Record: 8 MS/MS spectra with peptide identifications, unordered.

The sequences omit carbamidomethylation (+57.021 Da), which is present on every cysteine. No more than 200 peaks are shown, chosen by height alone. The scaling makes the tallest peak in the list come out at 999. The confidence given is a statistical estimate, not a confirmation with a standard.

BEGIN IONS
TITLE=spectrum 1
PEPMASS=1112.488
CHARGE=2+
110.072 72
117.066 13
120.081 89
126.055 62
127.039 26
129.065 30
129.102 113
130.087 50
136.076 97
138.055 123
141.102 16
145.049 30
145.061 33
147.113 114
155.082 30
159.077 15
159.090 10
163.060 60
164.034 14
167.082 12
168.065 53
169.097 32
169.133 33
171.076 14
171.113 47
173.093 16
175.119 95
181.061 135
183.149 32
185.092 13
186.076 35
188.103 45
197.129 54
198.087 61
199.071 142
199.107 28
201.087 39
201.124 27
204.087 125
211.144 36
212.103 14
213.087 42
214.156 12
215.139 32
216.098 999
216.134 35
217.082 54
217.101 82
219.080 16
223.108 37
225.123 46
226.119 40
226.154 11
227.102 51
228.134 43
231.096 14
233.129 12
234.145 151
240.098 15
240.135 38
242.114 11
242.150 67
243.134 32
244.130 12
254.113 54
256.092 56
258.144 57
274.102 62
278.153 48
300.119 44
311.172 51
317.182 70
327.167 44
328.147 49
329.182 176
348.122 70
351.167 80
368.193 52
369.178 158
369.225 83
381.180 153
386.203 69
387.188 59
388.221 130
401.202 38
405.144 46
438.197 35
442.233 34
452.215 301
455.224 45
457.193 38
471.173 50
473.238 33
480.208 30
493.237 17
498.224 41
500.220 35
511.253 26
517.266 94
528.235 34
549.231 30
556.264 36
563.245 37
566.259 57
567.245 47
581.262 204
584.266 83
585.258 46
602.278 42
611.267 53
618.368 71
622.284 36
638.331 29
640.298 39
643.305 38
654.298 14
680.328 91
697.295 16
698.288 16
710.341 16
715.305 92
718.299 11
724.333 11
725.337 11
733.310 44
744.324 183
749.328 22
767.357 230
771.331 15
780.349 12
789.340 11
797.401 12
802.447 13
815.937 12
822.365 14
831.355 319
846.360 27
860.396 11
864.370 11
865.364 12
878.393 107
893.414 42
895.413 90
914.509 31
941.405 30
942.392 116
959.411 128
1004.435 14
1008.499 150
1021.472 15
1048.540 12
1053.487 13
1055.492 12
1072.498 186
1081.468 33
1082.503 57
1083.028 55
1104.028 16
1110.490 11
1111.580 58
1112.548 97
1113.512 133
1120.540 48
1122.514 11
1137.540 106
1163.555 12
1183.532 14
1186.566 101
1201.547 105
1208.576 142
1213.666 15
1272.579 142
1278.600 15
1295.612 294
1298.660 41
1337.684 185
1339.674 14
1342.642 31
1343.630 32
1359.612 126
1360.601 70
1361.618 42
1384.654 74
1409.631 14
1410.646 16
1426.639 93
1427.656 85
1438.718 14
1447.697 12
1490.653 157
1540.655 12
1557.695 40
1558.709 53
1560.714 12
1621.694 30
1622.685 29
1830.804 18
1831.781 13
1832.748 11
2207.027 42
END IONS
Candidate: SQLGSEMMSAELQSYEAM[Oxidation]SK isolated at M+1 (confidence 0.99)
Assignments: 117.066 [int. GS-CO], 129.102 [y1-H2O], 130.087 [y1-NH3], 136.076 [immonium Y], 145.061 [int. GS], 147.113 [y1], 159.077 [int. SA], 171.113 [int. LG], 173.093 [int. AE-CO], 188.103 [a2], 198.087 [b2-H2O], 199.071 [b2-NH3], 201.087 [int. AE], 214.156 [int. QL-CO], 215.139 [int. EL-CO], 216.098 [b2], 216.134 [y2-H2O], 217.082 [int. SE], 217.101 [b2 iso1], 219.080 [int. MS], 225.123 [int. EL-H2O], 234.145 [y2], 240.135 [int. LGS-H2O], 242.150 [int. QL], 243.134 [int. EL], 256.092 [int. GSE-H2O], 258.144 [int. LGS], 274.102 [int. GSE], 311.172 [b3-H2O], 317.182 [y3-CH4SO], 329.182 [b3], 348.122 [int. SEM], 368.193 [b4-H2O], 369.178 [b4-NH3], 381.180 [y3], 386.203 [b4], 387.188 [int. LGSE], 388.221 [y4-CH4SO], 401.202 [int. SAEL], 405.144 [int. GSEM], 442.233 [int. AELQ], 452.215 [y4], 455.224 [b5-H2O], 473.238 [b5], 563.245 [y5-H2O], 581.262 [y5], 584.266 [b6-H2O], 602.278 [b6], 680.328 [y6-CH4SO], 715.305 [b7-H2O], 744.324 [y6], 767.357 [y7-CH4SO], 831.355 [y7], 895.413 [y8-CH4SO], 941.405 [y8-H2O], 942.392 [y8-NH3], 959.411 [y8], 1004.435 [y18++], 1008.499 [y9-CH4SO], 1072.498 [y9], 1137.540 [y10-CH4SO], 1183.532 [y10-H2O], 1201.547 [y10], 1208.576 [y11-CH4SO], 1272.579 [y11], 1295.612 [y12-CH4SO], 1359.612 [y12], 1490.653 [y13], 1557.695 [y14-CH4SO], 1558.709 [y14-CH4SO iso1], 1621.694 [y14], 1622.685 [y14 iso1]

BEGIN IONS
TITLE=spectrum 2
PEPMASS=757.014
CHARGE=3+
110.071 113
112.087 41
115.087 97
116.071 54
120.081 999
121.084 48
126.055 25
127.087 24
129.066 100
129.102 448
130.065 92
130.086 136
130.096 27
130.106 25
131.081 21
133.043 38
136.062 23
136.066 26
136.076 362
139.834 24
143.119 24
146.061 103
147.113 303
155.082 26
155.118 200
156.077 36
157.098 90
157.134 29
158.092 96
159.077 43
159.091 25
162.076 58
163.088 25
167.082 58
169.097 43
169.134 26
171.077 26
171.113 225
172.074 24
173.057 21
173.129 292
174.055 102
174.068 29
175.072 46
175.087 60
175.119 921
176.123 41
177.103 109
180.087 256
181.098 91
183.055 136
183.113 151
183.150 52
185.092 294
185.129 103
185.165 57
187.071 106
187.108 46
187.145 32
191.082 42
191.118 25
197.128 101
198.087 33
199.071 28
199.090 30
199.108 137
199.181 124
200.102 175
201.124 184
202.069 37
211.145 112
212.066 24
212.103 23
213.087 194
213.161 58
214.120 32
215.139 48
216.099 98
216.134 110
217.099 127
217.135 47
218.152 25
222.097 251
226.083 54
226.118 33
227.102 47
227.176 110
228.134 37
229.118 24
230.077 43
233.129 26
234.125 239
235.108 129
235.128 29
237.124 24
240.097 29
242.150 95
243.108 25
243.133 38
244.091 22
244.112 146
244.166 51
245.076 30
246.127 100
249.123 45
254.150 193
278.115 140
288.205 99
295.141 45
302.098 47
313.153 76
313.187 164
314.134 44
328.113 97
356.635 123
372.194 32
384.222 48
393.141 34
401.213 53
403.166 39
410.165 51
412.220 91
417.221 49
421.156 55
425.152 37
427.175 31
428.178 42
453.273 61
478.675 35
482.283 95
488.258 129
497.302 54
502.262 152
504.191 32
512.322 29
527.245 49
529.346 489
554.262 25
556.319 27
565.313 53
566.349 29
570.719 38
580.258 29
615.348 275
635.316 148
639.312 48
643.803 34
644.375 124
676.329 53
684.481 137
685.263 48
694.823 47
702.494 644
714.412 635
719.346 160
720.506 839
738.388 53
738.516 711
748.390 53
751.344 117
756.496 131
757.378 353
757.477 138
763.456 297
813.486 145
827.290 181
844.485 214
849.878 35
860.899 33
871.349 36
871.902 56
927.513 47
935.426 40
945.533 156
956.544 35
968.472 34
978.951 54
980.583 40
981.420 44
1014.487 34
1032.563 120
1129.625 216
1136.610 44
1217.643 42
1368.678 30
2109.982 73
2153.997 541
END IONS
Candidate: DPTNVFDEPSPSTSLDQILR, carrying a calcium ion in place of two protons (+37.947 Da) at an undetermined site (confidence 0.90)
Assignments: 112.087 [immonium R-NH3], 120.081 [immonium F], 121.084 [immonium F iso1], 158.092 [y1-NH3], 175.119 [y1], 176.123 [y1 iso1], 185.092 [a2], 213.087 [b2], 288.205 [y2], 295.141 [int. PTN-H2O], 313.153 [int. PTN], 314.134 [b3], 410.165 [b4-H2O], 412.220 [int. PTNV], 428.178 [b4], 512.322 [y4-NH3], 527.245 [b5], 529.346 [y4], 556.319 [y10-H2O++], 565.313 [y10++], 644.375 [y5], 751.344 [p-NH3+++], 827.290 [b7], 844.485 [y7], 871.902 [y15++], 927.513 [y8-H2O], 945.533 [y8], 1032.563 [y9], 1129.625 [y10], 2153.997 [y19]

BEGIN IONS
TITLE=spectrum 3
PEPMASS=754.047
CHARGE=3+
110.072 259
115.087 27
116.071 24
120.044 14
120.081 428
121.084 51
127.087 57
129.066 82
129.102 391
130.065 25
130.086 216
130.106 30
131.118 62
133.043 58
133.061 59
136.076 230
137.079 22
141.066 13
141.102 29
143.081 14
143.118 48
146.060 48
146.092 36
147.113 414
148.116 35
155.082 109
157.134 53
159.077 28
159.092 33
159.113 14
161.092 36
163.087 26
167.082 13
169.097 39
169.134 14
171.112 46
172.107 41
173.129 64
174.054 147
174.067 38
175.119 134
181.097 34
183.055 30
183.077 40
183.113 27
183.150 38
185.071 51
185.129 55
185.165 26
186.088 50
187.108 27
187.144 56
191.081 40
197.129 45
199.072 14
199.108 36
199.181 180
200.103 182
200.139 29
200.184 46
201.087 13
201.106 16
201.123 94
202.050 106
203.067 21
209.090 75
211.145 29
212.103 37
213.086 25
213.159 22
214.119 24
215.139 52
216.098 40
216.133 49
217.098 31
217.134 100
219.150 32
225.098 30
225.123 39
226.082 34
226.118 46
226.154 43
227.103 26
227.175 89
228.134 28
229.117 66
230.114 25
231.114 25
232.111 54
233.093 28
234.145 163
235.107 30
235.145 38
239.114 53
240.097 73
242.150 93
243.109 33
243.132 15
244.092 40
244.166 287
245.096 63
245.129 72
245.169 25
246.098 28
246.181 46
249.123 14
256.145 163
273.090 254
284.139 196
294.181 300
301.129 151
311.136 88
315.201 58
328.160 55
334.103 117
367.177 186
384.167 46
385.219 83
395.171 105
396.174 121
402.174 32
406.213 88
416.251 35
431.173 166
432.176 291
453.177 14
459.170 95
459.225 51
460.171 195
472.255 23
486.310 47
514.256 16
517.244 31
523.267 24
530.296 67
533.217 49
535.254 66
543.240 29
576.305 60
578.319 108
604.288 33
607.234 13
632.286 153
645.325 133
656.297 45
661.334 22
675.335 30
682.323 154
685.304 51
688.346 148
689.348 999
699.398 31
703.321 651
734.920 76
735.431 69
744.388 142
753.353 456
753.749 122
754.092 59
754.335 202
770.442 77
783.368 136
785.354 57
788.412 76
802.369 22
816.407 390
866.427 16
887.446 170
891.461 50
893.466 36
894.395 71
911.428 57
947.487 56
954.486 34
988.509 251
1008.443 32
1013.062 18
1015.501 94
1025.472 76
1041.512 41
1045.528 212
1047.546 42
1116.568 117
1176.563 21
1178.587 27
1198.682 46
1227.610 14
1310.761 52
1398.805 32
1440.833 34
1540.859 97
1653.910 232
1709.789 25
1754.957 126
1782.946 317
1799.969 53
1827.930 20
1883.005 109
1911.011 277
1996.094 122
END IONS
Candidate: HYTMVAIAQQAGPFVDNTAPK isolated at M+1 (confidence 0.99)
Assignments: 110.072 [immonium H], 120.081 [immonium F], 121.084 [immonium F iso1], 129.102 [y1-H2O], 130.086 [y1-NH3], 130.106 [y1-H2O iso1], 136.076 [immonium Y], 137.079 [immonium Y iso1], 147.113 [y1], 148.116 [y1 iso1], 226.118 [int. AGP], 226.154 [y2-H2O], 244.166 [y2], 245.169 [y2 iso1], 301.129 [b2], 315.201 [y3], 328.160 [int. AQQ], 384.167 [b3-H2O], 402.174 [b3], 416.251 [y4], 459.225 [int. PFVD], 523.267 [y10++], 530.296 [y5], 533.217 [b4], 604.288 [a5], 632.286 [b5], 645.325 [y6], 703.321 [b6], 744.388 [y7], 788.412 [a7], 816.407 [b7], 887.446 [b8], 891.461 [y8], 988.509 [y9], 1015.501 [b9], 1045.528 [y10], 1116.568 [y11], 1227.610 [y12-NH3]

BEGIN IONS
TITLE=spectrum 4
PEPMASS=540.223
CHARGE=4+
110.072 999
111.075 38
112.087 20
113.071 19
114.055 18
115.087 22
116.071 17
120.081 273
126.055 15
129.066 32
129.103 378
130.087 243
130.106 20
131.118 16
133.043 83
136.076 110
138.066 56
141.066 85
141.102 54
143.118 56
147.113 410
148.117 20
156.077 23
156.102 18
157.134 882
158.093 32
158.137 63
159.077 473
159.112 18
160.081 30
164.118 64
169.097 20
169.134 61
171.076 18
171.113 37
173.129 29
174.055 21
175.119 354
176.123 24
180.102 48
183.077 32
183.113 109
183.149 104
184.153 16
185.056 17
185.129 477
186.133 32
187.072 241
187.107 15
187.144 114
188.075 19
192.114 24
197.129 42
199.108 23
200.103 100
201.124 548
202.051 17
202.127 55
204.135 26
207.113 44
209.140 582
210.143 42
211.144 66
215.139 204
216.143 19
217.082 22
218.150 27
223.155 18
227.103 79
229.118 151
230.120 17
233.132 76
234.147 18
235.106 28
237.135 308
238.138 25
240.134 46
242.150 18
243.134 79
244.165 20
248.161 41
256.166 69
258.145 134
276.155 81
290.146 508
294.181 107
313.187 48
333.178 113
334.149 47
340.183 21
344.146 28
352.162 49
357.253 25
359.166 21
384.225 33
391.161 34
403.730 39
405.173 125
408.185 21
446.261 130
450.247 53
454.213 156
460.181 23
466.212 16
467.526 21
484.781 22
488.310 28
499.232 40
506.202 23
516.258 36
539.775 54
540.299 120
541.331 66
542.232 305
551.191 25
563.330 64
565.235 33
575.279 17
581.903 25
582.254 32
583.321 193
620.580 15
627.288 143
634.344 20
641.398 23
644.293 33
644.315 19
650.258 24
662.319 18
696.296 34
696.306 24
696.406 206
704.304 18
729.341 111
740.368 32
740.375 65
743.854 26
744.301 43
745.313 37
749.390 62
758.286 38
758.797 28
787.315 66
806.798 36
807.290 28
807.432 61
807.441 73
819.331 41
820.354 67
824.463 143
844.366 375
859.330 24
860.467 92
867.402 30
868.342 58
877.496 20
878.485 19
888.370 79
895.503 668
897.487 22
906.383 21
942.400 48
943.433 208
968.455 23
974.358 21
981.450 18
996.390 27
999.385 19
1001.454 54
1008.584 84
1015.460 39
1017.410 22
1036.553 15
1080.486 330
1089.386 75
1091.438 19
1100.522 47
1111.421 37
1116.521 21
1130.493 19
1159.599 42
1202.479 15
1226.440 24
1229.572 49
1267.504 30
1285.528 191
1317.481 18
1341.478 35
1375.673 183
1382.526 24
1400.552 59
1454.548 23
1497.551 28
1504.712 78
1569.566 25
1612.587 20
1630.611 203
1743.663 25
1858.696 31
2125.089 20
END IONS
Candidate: DALDLDDDGHRDYDHN[Deamidated]DR (confidence 0.99)
Assignments: 110.072 [immonium H], 111.075 [immonium H iso1], 112.087 [immonium R-NH3], 136.076 [immonium Y], 158.093 [y1-NH3], 159.077 [a2], 160.081 [a2 iso1], 175.119 [y1], 176.123 [y1 iso1], 187.072 [b2], 188.075 [b2 iso1], 290.146 [y2], 344.146 [int. DLD], 405.173 [y3], 467.526 [y11+++], 542.232 [y4], 581.903 [y14+++], 806.798 [y13-H2O++], 1285.528 [y10], 1400.552 [y11], 1612.587 [y13-H2O], 1630.611 [y13]

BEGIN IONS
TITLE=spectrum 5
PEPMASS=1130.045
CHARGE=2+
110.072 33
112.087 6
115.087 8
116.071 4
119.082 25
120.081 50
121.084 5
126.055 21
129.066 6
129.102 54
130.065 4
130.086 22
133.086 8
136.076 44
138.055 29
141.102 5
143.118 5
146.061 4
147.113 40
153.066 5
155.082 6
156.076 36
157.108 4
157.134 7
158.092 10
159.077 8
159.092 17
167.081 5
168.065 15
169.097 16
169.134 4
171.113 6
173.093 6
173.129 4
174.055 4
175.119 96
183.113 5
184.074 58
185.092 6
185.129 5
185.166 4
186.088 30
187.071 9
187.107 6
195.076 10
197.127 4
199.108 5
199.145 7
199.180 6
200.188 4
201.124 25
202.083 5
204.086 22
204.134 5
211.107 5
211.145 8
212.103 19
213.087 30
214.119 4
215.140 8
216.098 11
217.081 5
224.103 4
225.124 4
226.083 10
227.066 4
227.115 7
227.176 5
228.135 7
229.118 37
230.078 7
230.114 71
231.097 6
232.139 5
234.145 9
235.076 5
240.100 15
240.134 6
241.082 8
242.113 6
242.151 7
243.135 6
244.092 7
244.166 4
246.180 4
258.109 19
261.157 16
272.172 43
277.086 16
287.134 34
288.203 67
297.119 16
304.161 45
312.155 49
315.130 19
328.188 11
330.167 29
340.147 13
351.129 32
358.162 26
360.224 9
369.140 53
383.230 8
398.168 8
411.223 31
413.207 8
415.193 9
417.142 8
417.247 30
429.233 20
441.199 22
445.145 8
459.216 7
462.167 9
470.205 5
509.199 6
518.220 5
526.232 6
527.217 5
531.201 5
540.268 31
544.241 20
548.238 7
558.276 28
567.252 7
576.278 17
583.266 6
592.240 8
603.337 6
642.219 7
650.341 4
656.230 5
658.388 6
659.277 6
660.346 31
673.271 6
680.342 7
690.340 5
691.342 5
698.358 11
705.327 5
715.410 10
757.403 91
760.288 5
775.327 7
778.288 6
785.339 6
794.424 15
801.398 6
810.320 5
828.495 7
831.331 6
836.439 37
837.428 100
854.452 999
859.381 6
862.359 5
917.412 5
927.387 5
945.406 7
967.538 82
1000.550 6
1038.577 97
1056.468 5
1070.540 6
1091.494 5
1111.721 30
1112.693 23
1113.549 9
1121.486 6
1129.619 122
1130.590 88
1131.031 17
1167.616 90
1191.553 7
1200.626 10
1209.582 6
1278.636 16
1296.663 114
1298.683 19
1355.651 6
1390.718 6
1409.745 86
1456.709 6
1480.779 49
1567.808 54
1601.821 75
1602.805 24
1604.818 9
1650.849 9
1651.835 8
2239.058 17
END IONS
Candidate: TQGQEM[Oxidation]SALEEALPPGWEIR isolated at M+1 (confidence 0.99)
Assignments: 112.087 [immonium R-NH3], 155.082 [int. PG], 157.108 [y1-H2O], 157.134 [int. AL-CO], 158.092 [y1-NH3], 159.077 [int. SA], 159.092 [immonium W], 175.119 [y1], 185.129 [int. AL], 186.088 [int. QG], 211.145 [int. LP], 212.103 [b2-H2O], 213.087 [b2-NH3], 215.140 [int. LE-CO], 225.124 [int. LE-H2O], 230.114 [b2], 235.076 [int. M[Oxidation]S], 240.100 [int. QE-H2O], 243.135 [int. LE], 258.109 [int. QE], 277.086 [int. EM[Oxidation]], 287.134 [b3], 288.203 [y2], 297.119 [int. GQE-H2O], 315.130 [int. GQE], 398.168 [b4-NH3], 411.223 [int. EALP], 415.193 [b4], 417.247 [y3], 462.167 [int. GQEM[Oxidation]], 470.205 [int. PGWE], 526.232 [b5-H2O], 527.217 [b5-NH3], 544.241 [b5], 660.346 [y5], 680.342 [int. PPGWEI], 757.403 [y6], 760.288 [b7-H2O], 785.339 [b8-CH4SO], 831.331 [b8-H2O], 836.439 [y7-H2O], 837.428 [y7-NH3], 854.452 [y7], 945.406 [b9-NH3], 967.538 [y8], 1038.577 [y9], 1167.616 [y10], 1278.636 [y11-H2O], 1296.663 [y11], 1409.745 [y12], 1480.779 [y13], 1567.808 [y14], 1650.849 [y15-CH4SO]

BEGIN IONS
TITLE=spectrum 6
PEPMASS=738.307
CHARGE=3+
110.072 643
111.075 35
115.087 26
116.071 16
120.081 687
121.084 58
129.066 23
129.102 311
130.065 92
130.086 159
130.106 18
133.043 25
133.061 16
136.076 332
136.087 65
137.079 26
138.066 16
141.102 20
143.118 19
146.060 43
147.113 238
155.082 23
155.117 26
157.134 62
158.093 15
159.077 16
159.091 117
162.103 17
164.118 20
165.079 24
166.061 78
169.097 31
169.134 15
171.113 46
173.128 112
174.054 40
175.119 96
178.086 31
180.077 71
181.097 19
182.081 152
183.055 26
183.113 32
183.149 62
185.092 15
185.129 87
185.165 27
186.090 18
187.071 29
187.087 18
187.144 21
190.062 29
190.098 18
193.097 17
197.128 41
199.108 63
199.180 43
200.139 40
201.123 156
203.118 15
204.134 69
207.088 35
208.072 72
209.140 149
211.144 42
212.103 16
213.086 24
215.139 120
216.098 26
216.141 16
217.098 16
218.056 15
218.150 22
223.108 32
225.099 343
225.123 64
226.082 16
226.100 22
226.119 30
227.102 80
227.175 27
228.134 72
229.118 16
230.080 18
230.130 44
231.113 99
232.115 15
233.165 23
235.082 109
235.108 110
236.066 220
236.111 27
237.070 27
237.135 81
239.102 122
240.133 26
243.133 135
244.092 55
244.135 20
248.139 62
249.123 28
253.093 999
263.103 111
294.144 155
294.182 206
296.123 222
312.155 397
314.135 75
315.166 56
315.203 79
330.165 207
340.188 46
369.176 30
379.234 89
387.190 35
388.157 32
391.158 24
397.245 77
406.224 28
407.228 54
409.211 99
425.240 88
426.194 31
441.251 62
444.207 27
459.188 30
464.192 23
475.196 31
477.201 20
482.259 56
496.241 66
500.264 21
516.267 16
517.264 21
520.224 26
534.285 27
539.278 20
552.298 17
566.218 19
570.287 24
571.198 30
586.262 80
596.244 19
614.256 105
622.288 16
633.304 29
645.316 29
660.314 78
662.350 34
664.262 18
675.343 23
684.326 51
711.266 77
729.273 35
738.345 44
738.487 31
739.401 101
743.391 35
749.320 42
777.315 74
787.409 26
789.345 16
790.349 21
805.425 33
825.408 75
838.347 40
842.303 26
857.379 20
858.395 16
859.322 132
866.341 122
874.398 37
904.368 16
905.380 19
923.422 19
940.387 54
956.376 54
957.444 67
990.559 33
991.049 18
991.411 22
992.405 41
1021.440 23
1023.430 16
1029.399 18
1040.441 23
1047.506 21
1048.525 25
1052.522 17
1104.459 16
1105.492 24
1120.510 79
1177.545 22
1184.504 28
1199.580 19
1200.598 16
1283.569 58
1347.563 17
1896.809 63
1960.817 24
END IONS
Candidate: DHPESYHYYM[Oxidation]W[Trp->Kynurenin]NEFFK (confidence 0.90)
Assignments: 110.072 [immonium H], 111.075 [immonium H iso1], 120.081 [immonium F], 121.084 [immonium F iso1], 129.102 [y1-H2O], 130.086 [y1-NH3], 130.106 [y1-H2O iso1], 136.076 [immonium Y], 137.079 [immonium Y iso1], 147.113 [y1], 159.091 [immonium W], 225.099 [a2], 226.100 [a2 iso1], 235.082 [b2-H2O], 253.093 [b2], 294.182 [y2], 296.123 [int. PES-H2O], 314.135 [int. PES], 391.158 [int. NEF], 441.251 [y3], 464.192 [int. YHY], 477.201 [int. PESY], 566.218 [b5], 570.287 [y4], 614.256 [int. PESYH], 684.326 [y5], 711.266 [b6-H2O], 729.273 [b6], 777.315 [int. PESYHY], 838.347 [a7], 857.379 [y6-NH3], 866.341 [b7], 874.398 [y6], 957.444 [y7-CH4SO], 1021.440 [y7], 1029.399 [b8], 1040.441 [y15-H2O++], 1120.510 [y8-CH4SO], 1184.504 [y8], 1283.569 [y9-CH4SO], 1347.563 [y9], 1896.809 [y14-CH4SO], 1960.817 [y14]

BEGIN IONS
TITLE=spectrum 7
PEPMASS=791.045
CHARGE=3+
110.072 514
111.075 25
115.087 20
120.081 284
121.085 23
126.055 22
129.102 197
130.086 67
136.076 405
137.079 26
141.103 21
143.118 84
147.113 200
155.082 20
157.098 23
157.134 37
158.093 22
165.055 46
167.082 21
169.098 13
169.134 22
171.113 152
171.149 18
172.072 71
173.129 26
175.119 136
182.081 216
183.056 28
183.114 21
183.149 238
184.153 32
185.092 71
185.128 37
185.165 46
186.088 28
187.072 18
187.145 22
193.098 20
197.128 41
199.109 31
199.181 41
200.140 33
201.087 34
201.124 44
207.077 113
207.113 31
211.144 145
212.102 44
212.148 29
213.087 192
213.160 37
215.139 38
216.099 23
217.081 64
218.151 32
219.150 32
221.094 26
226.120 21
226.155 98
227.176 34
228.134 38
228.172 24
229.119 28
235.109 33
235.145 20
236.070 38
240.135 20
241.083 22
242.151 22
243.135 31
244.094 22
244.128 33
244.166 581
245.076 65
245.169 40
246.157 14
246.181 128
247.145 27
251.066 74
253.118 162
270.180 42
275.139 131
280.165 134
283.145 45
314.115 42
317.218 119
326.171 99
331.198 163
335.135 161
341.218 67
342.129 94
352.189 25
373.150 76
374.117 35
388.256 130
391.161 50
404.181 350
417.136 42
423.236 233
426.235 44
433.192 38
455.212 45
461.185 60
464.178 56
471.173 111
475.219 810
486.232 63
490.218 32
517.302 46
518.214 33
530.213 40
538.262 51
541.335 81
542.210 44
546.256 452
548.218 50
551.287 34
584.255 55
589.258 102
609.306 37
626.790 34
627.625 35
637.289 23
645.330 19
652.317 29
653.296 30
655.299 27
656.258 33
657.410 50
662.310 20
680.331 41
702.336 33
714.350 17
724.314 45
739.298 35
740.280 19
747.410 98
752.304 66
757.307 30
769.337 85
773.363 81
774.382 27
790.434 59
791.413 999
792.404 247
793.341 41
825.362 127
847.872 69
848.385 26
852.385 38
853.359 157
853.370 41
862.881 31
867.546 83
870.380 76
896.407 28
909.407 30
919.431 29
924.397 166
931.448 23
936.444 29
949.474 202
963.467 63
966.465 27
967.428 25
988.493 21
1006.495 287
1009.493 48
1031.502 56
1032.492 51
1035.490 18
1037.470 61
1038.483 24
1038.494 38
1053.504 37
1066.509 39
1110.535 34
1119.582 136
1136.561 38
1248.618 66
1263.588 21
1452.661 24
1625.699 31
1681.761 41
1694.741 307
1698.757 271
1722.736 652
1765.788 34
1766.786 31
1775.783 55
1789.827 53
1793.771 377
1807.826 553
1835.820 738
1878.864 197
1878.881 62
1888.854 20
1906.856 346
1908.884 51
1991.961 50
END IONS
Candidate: LPDEEANTITAYHEGGHAIVAY (confidence 0.99)
Assignments: 110.072 [immonium H], 111.075 [immonium H iso1], 136.076 [immonium Y], 137.079 [immonium Y iso1], 182.081 [y1], 183.149 [a2], 184.153 [a2 iso1], 211.144 [b2], 212.148 [b2 iso1], 235.109 [y2-H2O], 244.094 [int. EGG], 253.118 [y2], 326.171 [b3], 342.129 [int. PDE], 352.189 [y3], 374.117 [int. DEE], 455.212 [b4], 471.173 [int. PDEE], 542.210 [int. PDEEA], 584.255 [b5], 655.299 [b6], 752.304 [b7-NH3], 769.337 [b7], 853.359 [b8-NH3], 870.380 [b8], 909.407 [b17-H2O++], 1053.504 [y10], 1066.509 [b10-H2O], 1698.757 [b16], 1807.826 [a17], 1835.820 [b17], 1878.864 [a18], 1888.854 [b18-H2O], 1906.856 [b18]

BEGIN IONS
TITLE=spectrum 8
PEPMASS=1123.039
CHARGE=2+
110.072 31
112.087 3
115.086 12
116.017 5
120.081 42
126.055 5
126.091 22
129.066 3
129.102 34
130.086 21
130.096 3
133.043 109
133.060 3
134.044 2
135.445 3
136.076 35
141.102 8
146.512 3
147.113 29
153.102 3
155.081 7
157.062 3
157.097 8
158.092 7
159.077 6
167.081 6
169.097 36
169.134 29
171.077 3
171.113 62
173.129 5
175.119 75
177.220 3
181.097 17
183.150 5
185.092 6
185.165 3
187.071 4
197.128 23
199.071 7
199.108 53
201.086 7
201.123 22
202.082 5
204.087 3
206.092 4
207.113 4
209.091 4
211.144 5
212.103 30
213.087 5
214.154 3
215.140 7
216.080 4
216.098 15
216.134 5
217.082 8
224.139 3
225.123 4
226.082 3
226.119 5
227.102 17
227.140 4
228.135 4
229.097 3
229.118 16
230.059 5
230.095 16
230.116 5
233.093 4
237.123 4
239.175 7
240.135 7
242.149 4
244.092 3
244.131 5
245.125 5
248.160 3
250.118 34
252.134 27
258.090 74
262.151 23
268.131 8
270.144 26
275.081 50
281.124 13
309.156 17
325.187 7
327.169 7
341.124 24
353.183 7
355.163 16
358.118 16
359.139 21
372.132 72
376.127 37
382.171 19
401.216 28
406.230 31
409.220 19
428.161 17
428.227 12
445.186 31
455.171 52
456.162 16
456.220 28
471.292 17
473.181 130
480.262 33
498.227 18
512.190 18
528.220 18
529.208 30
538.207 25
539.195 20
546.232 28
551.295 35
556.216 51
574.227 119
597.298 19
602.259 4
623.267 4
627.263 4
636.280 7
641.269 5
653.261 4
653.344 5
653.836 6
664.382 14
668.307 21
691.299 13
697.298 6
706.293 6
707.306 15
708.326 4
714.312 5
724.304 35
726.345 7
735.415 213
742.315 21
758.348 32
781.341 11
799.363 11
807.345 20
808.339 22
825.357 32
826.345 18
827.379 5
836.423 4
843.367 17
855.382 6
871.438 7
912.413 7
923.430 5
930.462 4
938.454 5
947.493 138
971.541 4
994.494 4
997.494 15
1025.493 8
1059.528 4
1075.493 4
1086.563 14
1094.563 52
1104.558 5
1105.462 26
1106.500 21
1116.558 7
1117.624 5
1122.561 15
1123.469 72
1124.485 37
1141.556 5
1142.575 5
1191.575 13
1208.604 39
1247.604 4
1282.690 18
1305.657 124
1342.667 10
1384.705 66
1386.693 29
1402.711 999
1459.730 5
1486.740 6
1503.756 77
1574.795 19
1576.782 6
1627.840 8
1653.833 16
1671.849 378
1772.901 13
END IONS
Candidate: TPCNTPATPPNFPDALAAFSR (confidence 0.99)
Assignments: 112.087 [immonium R-NH3], 120.081 [immonium F], 133.043 [immonium C(cam)], 134.044 [immonium C(cam) iso1], 141.102 [int. PA-CO], 158.092 [y1-NH3], 159.077 [int. DA-CO], 169.097 [int. PA], 171.113 [a2], 175.119 [y1], 181.097 [b2-H2O], 185.092 [int. PD-CO], 187.071 [int. DA], 199.108 [b2], 212.103 [int. PN], 213.087 [int. PD], 216.098 [int. NT], 230.095 [int. PC-CO], 245.125 [y2-NH3], 252.134 [int. TPA-H2O], 258.090 [int. PC], 262.151 [y2], 270.144 [int. TPA], 275.081 [int. CN], 309.156 [int. PPN], 341.124 [b3-H2O], 358.118 [int. CNT-H2O], 359.139 [b3], 372.132 [int. PCN], 376.127 [int. CNT], 409.220 [y3], 445.186 [a4], 455.171 [b4-H2O], 473.181 [b4], 480.262 [y4], 546.232 [a5], 551.295 [y5], 556.216 [b5-H2O], 574.227 [b5], 641.269 [int. PCNTPA], 664.382 [y6], 668.307 [int. PPNFPD], 724.304 [b7-H2O], 735.415 [y7], 742.315 [b7], 825.357 [b8-H2O], 826.345 [b8-NH3], 836.423 [y16++], 843.367 [b8], 930.462 [y9-NH3], 947.493 [y9], 1094.563 [y10], 1191.575 [y11-NH3], 1208.604 [y11], 1305.657 [y12], 1384.705 [y13-H2O], 1402.711 [y13], 1486.740 [y14-NH3], 1503.756 [y14], 1574.795 [y15], 1653.833 [y16-H2O], 1671.849 [y16], 1772.901 [y17]

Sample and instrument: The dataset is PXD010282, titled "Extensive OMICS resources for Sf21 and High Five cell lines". Species listed for the study: Spodoptera frugiperda and Trichoplusia ni. Proteolysis: trypsin. Where isotope peaks gave a fragment's charge, it was converted to its singly charged m/z.